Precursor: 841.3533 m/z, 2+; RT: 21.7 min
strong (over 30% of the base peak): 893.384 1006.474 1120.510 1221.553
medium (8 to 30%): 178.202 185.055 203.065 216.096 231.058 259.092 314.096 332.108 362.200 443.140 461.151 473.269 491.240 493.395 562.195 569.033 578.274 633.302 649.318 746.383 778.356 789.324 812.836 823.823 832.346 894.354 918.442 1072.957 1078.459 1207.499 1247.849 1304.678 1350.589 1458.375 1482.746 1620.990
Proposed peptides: {"DSEETNIDEASENTK": "near certain, 99%"}
Mods: none; Monoisotopic mass: 1680.6962 Da; Matched intensity: 69%; Neutral mass: 1680.692 Da; Residues the ladder does not order: D1-S2, N13-K15
Peak assignments:
- 893.384: y8
- 1120.510: y10
- 1221.553: y11
- 1006.474: y9
- 314.096: b3-H2O
- 578.274: y5
- 778.356: y7
- 461.151: b4
- 789.324: b7
- 1350.589: y12
- 649.318: y6
- 832.346: prec-H2O(2+)
- 185.055: b2-H2O
- 362.200: y3
- 443.140: b4-H2O
- 203.065: b2
- 562.195: b5
- 332.108: b3
- 259.092: int EE
- 491.240: y4
- 216.096: int TN

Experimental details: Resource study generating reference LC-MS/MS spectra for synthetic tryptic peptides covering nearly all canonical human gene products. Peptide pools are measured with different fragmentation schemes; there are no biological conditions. Sample conditions: run type: standard. The fragmentation method was HCD. The peptides are synthetic standards.